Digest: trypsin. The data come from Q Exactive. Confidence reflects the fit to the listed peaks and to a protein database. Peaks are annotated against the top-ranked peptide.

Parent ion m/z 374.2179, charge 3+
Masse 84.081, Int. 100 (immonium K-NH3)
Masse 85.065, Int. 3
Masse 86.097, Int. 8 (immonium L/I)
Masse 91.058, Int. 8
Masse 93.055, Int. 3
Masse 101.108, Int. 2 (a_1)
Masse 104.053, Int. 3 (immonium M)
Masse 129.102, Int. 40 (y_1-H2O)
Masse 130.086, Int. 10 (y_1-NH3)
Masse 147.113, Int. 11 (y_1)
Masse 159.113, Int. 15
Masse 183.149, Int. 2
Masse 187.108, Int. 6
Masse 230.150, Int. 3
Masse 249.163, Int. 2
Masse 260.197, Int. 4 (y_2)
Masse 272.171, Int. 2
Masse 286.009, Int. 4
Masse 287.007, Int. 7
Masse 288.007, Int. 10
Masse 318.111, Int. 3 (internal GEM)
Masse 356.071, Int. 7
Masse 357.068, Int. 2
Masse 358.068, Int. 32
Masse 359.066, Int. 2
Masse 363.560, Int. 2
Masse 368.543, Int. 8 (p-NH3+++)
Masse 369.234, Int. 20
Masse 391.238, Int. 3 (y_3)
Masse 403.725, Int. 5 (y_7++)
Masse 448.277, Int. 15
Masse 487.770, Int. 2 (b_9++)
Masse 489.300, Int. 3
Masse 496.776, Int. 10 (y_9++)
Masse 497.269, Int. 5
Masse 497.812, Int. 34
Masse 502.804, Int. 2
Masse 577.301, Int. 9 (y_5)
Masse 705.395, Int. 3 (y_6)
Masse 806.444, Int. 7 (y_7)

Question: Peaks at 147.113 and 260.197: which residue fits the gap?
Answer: Subtraction gives 113.084, which matches the residue mass of leucine or isoleucine (L/I) (113.084).

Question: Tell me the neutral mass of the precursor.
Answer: Computed: 1119.632 Da. Method: (m/z − 1.00728) × 3.

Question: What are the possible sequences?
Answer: KSVTKGEMLK
Confidence: 0.99

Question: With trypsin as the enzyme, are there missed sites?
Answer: 2 altogether: after K1 and K5.

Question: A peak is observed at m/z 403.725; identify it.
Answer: That's y_7++ at m/z 403.725, in other words the last 7 residues (TKGEMLK), charge 2+.